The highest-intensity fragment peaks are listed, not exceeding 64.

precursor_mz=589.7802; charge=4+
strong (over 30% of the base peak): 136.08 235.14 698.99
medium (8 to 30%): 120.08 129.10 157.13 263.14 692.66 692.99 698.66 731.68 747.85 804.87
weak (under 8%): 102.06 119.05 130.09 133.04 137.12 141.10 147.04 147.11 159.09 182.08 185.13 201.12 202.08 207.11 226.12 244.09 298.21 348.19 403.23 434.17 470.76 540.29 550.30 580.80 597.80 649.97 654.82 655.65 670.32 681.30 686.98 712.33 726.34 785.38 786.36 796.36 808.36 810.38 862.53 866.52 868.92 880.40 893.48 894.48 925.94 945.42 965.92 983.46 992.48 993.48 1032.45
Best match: YVENNKNADNDWFRLESNK, 0.99
Modifications: none | Elemental formula: C102H150N30O35 | Calculated mass: 2355.0880 Da | Explained intensity: 67% | Observed mass: 2355.092 Da
Interpreted peaks:
- y1, 147.11
- y3, 348.19
- y7, 893.48
- y8 2+, 540.29
- y9 2+, 597.80
- y10 2+, 654.82
- y11 2+, 712.33
- y12 2+, 747.85
- y13 2+, 804.87
- y14 2+, 868.92
- y15 2+, 925.94
- y16 3+, 655.65
- y17 3+, 698.66
- y18 3+, 731.68
- b2, 263.14
- b16 3+, 670.32
- y1-H2O, 129.10
- y1-NH3, 130.09
- y13-NH3 2+, 796.36
- a2, 235.14
- int(SN), 202.08
- int(EN), 244.09
- Imm-E, 102.06
- Imm-F, 120.08
- Imm-Y, 136.08
- Imm-W, 159.09
- y17 3+ isotope, 698.99
- y7 isotope, 894.48

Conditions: Biological source: Homo sapiens. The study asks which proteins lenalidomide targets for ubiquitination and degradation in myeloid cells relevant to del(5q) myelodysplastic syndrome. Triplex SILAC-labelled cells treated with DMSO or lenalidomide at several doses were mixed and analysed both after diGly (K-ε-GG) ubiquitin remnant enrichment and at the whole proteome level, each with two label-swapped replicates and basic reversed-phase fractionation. Sample conditions: extract: whole proteome; method: triplex SILAC (light/medium/heavy), basic reversed-phase fractionation, Q Exactive; silac mix: light DMSO, medium lenalidomide 1 uM, heavy lenalidomide 10 uM; fraction: 04. Digestion of the proteins employed trypsin. Fragmentation method: HCD.